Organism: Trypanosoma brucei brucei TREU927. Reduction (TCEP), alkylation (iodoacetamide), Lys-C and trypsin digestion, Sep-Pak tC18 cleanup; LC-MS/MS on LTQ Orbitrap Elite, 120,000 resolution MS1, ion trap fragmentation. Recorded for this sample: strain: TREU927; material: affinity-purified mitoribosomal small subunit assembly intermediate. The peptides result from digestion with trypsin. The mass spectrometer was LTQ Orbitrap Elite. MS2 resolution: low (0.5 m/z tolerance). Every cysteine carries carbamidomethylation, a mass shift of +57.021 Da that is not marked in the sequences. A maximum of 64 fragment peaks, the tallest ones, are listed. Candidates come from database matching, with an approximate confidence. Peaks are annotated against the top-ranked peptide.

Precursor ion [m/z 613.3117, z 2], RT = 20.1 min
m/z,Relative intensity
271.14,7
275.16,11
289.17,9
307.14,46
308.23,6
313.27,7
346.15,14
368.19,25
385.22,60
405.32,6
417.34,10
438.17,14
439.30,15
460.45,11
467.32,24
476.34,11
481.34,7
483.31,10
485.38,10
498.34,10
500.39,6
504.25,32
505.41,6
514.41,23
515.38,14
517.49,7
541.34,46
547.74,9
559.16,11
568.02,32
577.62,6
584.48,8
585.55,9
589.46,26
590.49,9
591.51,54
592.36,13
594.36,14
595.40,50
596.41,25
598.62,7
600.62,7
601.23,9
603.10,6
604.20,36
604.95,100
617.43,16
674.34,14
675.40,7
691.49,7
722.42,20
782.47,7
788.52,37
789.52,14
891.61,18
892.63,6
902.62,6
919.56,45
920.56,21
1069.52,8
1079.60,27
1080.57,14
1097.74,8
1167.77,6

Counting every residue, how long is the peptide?
It has 10 residues.

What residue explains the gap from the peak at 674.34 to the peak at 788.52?
Here the gap is 114.18, a match for asparagine (N) with its residue mass of 114.04.

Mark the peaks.
307.14 [y2], 438.17 [y3], 722.42 [y6], 1069.52 [y9], 405.32 [b3], 504.25 [b4], 617.43 [b5], 674.34 [b6], 788.52 [b7], 919.56 [b8], 460.45 [b8++], 1079.60 [b9], 289.17 [y2-H2O], 902.62 [b8-NH3], 476.34 [a4], 589.46 [a5], 604.20 [precursor-H2O++], 505.41 [b4 13C], 675.40 [b6 13C], 789.52 [b7 13C], 920.56 [b8 13C], 1080.57 [b9 13C]

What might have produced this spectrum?
RFTVLGNMCK
Confidence in the match: almost certain

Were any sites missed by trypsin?
The sequence shows 1: after R1.

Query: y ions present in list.
y2, y3, y6 and y9.